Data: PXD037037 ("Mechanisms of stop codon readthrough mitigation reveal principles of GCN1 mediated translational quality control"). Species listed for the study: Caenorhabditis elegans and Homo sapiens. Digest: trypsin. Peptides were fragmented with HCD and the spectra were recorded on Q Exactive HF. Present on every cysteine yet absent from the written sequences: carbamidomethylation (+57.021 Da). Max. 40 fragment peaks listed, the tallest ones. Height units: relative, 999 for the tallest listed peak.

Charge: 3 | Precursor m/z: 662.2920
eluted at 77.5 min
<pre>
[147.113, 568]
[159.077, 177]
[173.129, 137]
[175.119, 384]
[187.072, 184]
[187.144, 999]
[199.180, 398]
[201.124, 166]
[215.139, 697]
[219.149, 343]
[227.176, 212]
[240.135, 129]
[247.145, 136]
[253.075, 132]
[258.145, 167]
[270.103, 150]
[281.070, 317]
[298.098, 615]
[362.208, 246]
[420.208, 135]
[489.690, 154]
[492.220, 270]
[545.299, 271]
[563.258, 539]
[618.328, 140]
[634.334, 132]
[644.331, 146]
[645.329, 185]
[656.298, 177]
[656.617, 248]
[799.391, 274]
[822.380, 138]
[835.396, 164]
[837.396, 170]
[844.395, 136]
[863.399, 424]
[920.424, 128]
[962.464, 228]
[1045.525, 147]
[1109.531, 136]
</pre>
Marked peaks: -
Match: not identified